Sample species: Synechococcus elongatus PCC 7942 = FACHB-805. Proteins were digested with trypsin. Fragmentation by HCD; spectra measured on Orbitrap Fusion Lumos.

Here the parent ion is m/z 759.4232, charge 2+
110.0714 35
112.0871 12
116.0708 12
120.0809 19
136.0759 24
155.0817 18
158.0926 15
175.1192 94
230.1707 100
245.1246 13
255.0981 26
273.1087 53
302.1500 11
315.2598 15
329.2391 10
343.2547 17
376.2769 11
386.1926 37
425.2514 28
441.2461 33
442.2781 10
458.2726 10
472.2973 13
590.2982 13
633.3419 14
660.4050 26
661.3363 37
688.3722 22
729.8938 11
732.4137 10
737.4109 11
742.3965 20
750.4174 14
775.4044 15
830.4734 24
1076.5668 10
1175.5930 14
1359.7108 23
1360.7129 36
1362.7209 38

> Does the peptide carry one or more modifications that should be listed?
Reportable modification: yes; a TMT 6/10/11-plex tag on the N-terminus and deamidation on N4.

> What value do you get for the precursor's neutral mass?
The expression (m/z − 1.00728) × 2 evaluates to 1516.832 Da.

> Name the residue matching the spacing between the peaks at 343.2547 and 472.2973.
Observed 129.0426, residue mass 129.0426, matched to glutamate (E).

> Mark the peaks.
m/z 175.1192: y1 +R
m/z 442.2781: y4 +PGL
m/z 830.4734: y8
m/z 1175.5930: y11 +ETN[+0.9840]
m/z 343.2547: b1 +[+229.1629]-L
m/z 472.2973: b2 +E
m/z 688.3722: b4 +TN[+0.9840]
m/z 775.4044: b5 +S
m/z 1076.5668: b8 +ITS
m/z 158.0926: y1-NH3
m/z 425.2514: y4-NH3
m/z 315.2598: a1
m/z 750.4174: parent-H2O++
m/z 112.0871: immonium R-NH3
m/z 230.1707: tag ion

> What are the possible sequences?
[+229.1629]-LETN[+0.9840]SITSPGLR [almost certain, 98%]

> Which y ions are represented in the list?
y1, y4, y8 and y11.

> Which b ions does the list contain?
b1, b2, b4, b5 and b8.

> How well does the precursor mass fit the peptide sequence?
Since the calculated m/z is 759.4223, the error works out to +1.2 ppm.

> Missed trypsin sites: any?
No missed cleavages.